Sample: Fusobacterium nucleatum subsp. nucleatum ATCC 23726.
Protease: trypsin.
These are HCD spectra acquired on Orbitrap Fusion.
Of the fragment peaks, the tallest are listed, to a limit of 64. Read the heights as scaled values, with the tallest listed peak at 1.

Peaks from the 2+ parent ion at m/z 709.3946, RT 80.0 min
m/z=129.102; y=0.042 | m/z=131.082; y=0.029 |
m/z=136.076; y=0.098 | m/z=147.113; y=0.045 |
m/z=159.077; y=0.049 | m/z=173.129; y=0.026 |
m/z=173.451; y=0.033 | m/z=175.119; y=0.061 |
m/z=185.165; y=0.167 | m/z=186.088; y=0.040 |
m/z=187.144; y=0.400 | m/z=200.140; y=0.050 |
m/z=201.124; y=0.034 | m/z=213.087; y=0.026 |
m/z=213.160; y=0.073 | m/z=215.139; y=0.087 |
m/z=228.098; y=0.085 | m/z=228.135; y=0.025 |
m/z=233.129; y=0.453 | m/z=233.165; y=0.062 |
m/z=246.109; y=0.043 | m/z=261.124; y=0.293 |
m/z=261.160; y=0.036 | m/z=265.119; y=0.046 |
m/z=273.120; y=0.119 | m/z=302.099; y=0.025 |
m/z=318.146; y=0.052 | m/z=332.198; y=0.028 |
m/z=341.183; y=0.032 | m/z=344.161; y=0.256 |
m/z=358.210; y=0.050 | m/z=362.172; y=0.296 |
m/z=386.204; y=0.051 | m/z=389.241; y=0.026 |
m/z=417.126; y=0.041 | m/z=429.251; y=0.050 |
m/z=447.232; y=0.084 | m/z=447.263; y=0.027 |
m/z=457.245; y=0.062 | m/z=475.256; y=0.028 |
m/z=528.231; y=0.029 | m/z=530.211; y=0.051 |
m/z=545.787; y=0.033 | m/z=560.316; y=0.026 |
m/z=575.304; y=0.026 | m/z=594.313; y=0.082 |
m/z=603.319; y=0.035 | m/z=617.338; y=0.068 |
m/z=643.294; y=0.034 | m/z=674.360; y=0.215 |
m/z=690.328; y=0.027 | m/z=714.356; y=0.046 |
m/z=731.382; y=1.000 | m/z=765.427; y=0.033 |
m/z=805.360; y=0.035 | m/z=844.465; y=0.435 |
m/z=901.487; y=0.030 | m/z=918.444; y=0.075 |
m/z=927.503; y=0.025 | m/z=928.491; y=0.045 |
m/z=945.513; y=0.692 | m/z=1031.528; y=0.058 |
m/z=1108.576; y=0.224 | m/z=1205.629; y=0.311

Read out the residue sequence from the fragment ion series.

The neutral mass of the precursor (m/z 709.3946, 2+) is 1416.775 Da.

y ions, from the C-terminus, starting at water plus a proton (19.018):
y1 175.119: +156.101 = R
y? 447.232: +272.113 = an open gap
y? 560.316: +113.084 = L/I
y? 617.338: +57.022 = G
y? 674.360: +57.022 = G
y? 731.382: +57.022 = G
y? 844.465: +113.083 = L/I
y? 945.513: +101.048 = T
y? 1108.576: +163.063 = Y
y? 1205.629: +97.053 = P
How far from the last y ion to MH+? 212.15 = a gap that may be L/I + V (this step gives no order)

From these steps alone: [212.15]PYTLGGGL[272.113]R. L is written for L/I.

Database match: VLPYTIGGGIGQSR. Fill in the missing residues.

212.15: VL, 212.152 by calculation
272.113: GQS, 272.112 by calculation
Peptide mass: 1416.773 Da (calculated).

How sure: 99%
Interpreted peaks:
136.076 immonium Y
175.119 y1
185.165 a2
186.088 internal-GQ
187.144 internal-TI-28
213.160 b2
215.139 internal-TI
228.135 internal-IGG
233.129 internal-PY-28
261.124 internal-PY
265.119 internal-YT
344.161 internal-PYT-18
362.172 internal-PYT
447.232 y4
475.256 internal-LPYT
545.787 y11-18^2
560.316 y5
594.313 y12-18^2
603.319 y12^2
617.338 y6
674.360 y7
714.356 y8-17
731.382 y8
844.465 y9
927.503 y10-18
928.491 y10-17
945.513 y10
1108.576 y11
1205.629 y12
Likely interfering peptide: SANIILDDADIEK, 2+, precursor 708.87. Ions: y1 147.113, b2 159.077, b3 273.120, b4 386.204, y3 389.241, y5 575.304, y6 690.328, y7 805.360, y8 918.444, y9 1031.528